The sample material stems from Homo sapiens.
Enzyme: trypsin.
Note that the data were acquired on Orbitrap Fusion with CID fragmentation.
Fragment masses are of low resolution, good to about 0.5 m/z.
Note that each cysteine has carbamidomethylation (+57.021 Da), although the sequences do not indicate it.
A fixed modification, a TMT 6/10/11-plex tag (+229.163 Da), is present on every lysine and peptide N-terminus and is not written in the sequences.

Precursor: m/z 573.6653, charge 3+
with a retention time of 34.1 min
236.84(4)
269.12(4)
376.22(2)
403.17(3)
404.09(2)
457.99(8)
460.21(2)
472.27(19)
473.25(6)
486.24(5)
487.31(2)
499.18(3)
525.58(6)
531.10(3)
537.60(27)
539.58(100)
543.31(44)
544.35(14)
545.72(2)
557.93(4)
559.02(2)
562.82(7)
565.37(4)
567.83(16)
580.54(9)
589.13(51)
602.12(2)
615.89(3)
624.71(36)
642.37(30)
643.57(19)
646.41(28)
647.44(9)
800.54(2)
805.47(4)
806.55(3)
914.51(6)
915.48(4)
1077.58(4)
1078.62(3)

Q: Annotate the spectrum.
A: y4 472.27, y4^2 236.84, y5 543.31, y6 642.37, y7 805.47, y7^2 403.17, y10^2 537.60, b4 646.41, b6 800.54, b7 914.51, b7^2 457.99, b8 1077.58, b8^2 539.58, b9^2 589.13, b10^2 624.71, precursor-18^3 567.83, y4 13C 473.25, y5 13C 544.35, b4 13C 647.44, y7 13C 806.55, b7 13C 915.48, b8 13C 1078.62

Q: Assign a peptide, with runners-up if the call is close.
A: IGVFPGNYVAPVTR (prob. 0.99)

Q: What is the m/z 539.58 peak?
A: m/z 539.58, ion b8^2, the first 8 residues (IGVFPGNY), charge 2+.

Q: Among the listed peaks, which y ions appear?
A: y4, y5, y6, y7 and y10.

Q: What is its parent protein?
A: E3 ubiquitin-protein ligase SH3RF1 (SH3RF1, Q7Z6J0), residues 493 to 506.